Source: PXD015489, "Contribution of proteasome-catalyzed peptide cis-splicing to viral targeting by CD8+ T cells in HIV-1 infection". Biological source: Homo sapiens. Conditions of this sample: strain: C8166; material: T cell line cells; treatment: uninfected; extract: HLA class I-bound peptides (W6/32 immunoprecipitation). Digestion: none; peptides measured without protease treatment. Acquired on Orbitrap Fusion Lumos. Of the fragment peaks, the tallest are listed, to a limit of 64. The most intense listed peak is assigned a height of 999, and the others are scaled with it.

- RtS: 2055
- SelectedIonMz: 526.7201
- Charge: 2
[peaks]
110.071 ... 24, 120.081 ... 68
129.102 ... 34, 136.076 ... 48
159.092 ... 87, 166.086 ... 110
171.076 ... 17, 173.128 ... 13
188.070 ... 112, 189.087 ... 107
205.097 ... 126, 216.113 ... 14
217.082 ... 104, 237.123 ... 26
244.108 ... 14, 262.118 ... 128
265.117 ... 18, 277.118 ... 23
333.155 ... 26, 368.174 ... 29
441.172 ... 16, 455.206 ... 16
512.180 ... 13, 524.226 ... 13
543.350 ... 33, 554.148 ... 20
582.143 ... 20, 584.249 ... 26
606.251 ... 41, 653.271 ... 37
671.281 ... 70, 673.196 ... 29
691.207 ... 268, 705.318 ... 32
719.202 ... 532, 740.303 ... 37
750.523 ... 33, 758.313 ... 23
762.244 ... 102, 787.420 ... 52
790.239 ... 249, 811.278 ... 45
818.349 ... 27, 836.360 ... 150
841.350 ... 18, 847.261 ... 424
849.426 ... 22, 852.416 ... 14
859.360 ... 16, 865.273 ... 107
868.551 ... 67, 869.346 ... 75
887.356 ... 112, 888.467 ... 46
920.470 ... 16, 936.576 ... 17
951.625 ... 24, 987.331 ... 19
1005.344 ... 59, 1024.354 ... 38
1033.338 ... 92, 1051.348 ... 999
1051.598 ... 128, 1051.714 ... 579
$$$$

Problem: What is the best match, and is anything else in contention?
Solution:
* SEMVHSSEF (99%)

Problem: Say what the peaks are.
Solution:
| m/z | ion |
|---|---|
| 110.071 | H immonium |
| 120.081 | F immonium |
| 166.086 | y1+ |
| 189.087 | a2+ |
| 217.082 | b2+ |
| 277.118 | y2-H2O+ |
| 584.249 | b5+ |
| 606.251 | y5+ |
| 653.271 | b6-H2O+ |
| 671.281 | b6+ |
| 705.318 | y6+ |
| 740.303 | b7-H2O+ |
| 758.313 | b7+ |
| 818.349 | y7-H2O+ |
| 836.360 | y7+ |
| 859.360 | a8+ |
| 869.346 | b8-H2O+ |
| 887.356 | b8+ |

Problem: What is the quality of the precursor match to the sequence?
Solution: Computed m/z 526.7213, giving -2.3 ppm error.